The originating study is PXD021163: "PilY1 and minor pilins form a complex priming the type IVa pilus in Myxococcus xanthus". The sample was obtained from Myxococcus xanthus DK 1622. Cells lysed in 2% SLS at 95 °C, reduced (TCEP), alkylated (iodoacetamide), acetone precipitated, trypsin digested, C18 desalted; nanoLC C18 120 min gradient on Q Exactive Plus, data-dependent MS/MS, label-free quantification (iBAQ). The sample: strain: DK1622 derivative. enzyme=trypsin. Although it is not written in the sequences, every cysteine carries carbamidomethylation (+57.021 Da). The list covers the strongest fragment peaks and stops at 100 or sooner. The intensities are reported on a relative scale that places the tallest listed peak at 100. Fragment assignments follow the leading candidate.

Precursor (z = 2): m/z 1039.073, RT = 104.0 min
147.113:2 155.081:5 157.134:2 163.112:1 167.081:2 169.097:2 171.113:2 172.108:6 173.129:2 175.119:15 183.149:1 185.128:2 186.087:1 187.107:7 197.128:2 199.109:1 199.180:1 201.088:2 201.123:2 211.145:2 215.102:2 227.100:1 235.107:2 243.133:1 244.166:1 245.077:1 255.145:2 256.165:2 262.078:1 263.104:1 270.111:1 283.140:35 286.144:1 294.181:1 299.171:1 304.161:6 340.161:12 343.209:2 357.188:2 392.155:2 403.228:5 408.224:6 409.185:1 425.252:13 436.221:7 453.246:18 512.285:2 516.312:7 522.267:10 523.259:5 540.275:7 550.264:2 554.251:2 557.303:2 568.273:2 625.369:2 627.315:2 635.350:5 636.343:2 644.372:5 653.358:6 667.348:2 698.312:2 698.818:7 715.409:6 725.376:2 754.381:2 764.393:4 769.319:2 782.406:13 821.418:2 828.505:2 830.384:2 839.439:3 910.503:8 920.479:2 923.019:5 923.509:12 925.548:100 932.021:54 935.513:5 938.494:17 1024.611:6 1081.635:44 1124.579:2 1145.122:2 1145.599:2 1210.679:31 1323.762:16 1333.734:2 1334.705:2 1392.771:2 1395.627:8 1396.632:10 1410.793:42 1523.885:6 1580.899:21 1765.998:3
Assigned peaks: y1 175.119, y2 304.161, y3 403.228, y4 516.312, y5 644.372, y6 715.409, y8 925.548, y9 1024.611, y10 1081.635, y11 1210.679, y12 1323.762, y13 1410.793, y14 1523.885, y15 1580.899, y17 1765.998, y18^2 932.021, b2 215.102, b6 554.251, b7 667.348, b8 754.381, y13-18 1392.771, y18-18^2 923.019, y18-17^2 923.509, a2 187.107, internal PG 155.081, internal LA-28 157.134, internal GL 171.113, internal LS-28 173.129, internal PL-28 183.149, internal LA 185.128, internal GQ 186.087, internal VP 197.128, internal LS 201.123, internal PL 211.145, internal LE 243.133, internal PGQ 283.140, internal QGL 299.171, internal PGQG 340.161, internal PGQGL 453.246, internal PGQGLS 540.275
Leading candidate: DVPGQGLSLEGVPLAQLVER
Assignment confidence: very strong
Close rivals: none in contention
Modifications: none | Calculated monoisotopic mass: 2076.1215 Da | Share of listed intensity explained: 71% | Bonds covered: 16 of 19 | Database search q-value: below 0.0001 | Precursor neutral mass: 2076.131 Da | Stretches of unproven order: D1-V2, G4-Q5, P13-L14